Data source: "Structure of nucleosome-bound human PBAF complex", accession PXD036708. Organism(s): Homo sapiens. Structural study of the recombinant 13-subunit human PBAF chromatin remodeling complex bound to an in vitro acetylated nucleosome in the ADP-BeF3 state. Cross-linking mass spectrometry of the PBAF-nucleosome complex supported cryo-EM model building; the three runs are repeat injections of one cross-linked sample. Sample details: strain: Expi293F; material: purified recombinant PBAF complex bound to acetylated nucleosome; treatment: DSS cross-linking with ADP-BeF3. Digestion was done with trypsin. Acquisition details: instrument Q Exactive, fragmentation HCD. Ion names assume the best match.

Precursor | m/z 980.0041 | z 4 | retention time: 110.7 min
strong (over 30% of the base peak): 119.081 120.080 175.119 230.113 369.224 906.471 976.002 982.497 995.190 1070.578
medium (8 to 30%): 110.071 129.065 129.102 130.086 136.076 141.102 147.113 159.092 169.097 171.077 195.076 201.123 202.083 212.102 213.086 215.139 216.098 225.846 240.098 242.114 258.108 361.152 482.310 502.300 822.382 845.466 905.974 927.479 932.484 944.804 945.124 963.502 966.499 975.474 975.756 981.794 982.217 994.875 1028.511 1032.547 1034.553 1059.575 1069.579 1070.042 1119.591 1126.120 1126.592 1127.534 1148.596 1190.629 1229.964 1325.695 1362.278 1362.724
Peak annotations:
- y1 +K, 147.113
- y4 +NQL, 502.300
- y7 +ETI, 845.466
- y11, 1325.695
- y18++, 1069.579
- y19++ +I, 1126.120
- y20++ +E, 1190.629
- y27+++, 1032.547
- y32+++, 1229.964
- b2 +TQ, 230.113
- b3 +M, 361.152
- b7, 822.382
- y1-H2O, 129.102
- y1-NH3, 130.086
- b2-H2O, 212.102
- b2-NH3, 213.086
- prec-NH3++++, 975.756
- imm(H), 110.071
- imm(F), 120.080
- prec-NH3++++ isotope, 976.002
Peptide call: TQMNSFLLSTASQQEIATLDNK[Carbamidomethyl]IHETIETINQLK (prob. 0.30); TQMNSFLLSTASQQEIATLD[Carbamidomethyl]NKIHETIETINQLK (prob. 0.05); other (prob. 0.65)
Precursor neutral mass: 3915.987 Da